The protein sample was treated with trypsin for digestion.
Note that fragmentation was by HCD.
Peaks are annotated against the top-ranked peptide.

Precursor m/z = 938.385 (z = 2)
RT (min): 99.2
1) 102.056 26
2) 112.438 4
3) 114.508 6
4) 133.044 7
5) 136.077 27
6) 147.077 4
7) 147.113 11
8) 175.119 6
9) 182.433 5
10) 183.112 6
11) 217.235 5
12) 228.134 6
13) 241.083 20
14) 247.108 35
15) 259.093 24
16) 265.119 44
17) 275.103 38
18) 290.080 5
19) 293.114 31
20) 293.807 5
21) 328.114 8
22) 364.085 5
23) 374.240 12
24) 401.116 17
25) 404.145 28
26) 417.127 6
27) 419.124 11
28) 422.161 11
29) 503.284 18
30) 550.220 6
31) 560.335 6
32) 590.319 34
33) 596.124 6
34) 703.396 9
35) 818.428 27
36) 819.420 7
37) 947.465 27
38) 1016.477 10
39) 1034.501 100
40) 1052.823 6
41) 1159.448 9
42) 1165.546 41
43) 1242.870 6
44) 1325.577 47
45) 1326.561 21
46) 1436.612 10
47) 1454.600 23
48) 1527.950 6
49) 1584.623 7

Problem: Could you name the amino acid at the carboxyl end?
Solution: Lysine (K).

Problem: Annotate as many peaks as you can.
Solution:
147.113 y1
374.240 y3
503.284 y4
590.319 y5
703.396 y6
818.428 y7
947.465 y8
1034.501 y9
1165.546 y10
1325.577 y11
293.114 b2
422.161 b3
1436.612 y12-H2O
275.103 b2-H2O
404.145 b3-H2O
102.056 a1
265.119 a2
228.134 internal NI
241.083 internal EE-H2O
259.093 internal EE
290.080 internal EC[Carbamidomethyl]
401.116 internal EEC[Carbamidomethyl]-H2O
419.124 internal EEC[Carbamidomethyl]
133.044 immonium C(cam)
136.077 immonium Y

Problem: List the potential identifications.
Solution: EYEEC[Carbamidomethyl]MSEDLSENIK (near certain, 99%)